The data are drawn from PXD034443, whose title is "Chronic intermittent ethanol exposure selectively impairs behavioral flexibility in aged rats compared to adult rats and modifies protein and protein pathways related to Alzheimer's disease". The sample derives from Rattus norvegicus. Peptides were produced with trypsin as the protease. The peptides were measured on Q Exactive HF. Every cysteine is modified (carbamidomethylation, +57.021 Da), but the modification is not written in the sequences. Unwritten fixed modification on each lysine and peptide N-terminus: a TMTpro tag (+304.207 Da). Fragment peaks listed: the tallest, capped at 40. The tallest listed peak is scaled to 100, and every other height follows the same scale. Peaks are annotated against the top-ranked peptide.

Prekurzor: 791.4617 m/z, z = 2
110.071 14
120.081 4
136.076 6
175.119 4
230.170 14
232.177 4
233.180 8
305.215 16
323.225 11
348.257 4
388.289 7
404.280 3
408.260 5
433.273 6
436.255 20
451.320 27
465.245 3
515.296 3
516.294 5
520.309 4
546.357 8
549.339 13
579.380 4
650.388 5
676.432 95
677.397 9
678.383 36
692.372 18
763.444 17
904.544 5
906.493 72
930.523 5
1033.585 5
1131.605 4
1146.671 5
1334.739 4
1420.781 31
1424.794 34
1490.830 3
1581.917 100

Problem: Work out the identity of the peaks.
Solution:
451.32,y1 +K
579.38,y2 +Q
676.43,y3 +P
904.54,y5 +ID
1033.59,y6 +E
1146.67,y7 +L
436.26,b1 +M
549.34,b2 +L
678.38,b3 +E
906.49,b5 +ID
1131.61,b7 +PQ
408.26,a1
650.39,a3
1581.92,p
305.22,intact tag

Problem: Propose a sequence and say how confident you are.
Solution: MLEIDPQK
Match probability: 99%
Also possible: n/a

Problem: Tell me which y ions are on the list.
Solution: y1, y2, y3, y5, y6 and y7.

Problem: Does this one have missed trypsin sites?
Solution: Count: 0.